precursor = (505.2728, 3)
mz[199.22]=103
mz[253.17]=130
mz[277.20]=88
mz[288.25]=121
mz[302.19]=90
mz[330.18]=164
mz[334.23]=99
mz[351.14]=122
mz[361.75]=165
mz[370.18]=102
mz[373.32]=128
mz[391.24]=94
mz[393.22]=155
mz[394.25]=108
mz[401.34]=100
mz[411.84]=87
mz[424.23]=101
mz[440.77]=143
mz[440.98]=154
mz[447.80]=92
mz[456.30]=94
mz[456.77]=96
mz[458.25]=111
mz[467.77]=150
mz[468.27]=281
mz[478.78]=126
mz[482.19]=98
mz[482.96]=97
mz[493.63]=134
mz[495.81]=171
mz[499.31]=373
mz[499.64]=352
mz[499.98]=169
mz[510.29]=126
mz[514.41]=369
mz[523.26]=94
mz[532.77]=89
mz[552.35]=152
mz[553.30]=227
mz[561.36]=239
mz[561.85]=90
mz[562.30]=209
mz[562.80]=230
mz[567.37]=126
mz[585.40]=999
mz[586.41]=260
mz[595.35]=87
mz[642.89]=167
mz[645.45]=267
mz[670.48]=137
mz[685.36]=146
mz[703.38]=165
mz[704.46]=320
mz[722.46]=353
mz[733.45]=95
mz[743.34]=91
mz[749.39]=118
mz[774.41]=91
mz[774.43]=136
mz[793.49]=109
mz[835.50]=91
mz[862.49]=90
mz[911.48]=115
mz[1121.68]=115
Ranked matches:
* QTYINTAHPDLLK, 99%
Mods: none; Chemical formula: C68H108N18O21; Monoisotopic mass: 1512.7936 Da; Share of listed intensity explained: 30%; Backbone bonds with an ion: 7 of 12; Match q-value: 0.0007; Protein match: Vacuolar protein sorting-associated protein 1 (VPS1, P21576); Protein's organism: Saccharomyces cerevisiae; Cleavage: one end was not made by the enzyme
Peaks accounted for:
mz[199.22]=103 = none
mz[253.17]=130 = none
mz[277.20]=88 = none
mz[288.25]=121 = none
mz[302.19]=90 = none
mz[330.18]=164 = none
mz[334.23]=99 = none
mz[351.14]=122 = none
mz[361.75]=165 = none
mz[370.18]=102 = none
mz[373.32]=128 = y3
mz[391.24]=94 = none
mz[393.22]=155 = b3
mz[394.25]=108 = none
mz[401.34]=100 = none
mz[411.84]=87 = none
mz[424.23]=101 = none
mz[440.77]=143 = none
mz[440.98]=154 = none
mz[447.80]=92 = y8++
mz[456.30]=94 = none
mz[456.77]=96 = none
mz[458.25]=111 = none
mz[467.77]=150 = none
mz[468.27]=281 = none
mz[478.78]=126 = none
mz[482.19]=98 = none
mz[482.96]=97 = none
mz[493.63]=134 = none
mz[495.81]=171 = none
mz[499.31]=373 = prec-H2O+++
mz[499.64]=352 = none
mz[499.98]=169 = none
mz[510.29]=126 = none
mz[514.41]=369 = none
mz[523.26]=94 = none
mz[532.77]=89 = none
mz[552.35]=152 = none
mz[553.30]=227 = none
mz[561.36]=239 = y10++
mz[561.85]=90 = none
mz[562.30]=209 = none
mz[562.80]=230 = none
mz[567.37]=126 = y5-H2O
mz[585.40]=999 = y5
mz[586.41]=260 = y5 isotope
mz[595.35]=87 = none
mz[642.89]=167 = y11++
mz[645.45]=267 = none
mz[670.48]=137 = none
mz[685.36]=146 = none
mz[703.38]=165 = none
mz[704.46]=320 = none
mz[722.46]=353 = y6
mz[733.45]=95 = none
mz[743.34]=91 = none
mz[749.39]=118 = none
mz[774.41]=91 = none
mz[774.43]=136 = none
mz[793.49]=109 = y7
mz[835.50]=91 = none
mz[862.49]=90 = none
mz[911.48]=115 = none
mz[1121.68]=115 = y10

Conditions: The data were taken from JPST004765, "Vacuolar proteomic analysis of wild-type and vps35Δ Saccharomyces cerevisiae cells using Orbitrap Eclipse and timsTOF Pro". Source species: Saccharomyces cerevisiae. Experimental condition: strain: BY4741; material: isolated vacuoles; genotype: wild type; time: stationary phase. Protease: trypsin. The fragment scans are low resolution (about ±0.5 m/z).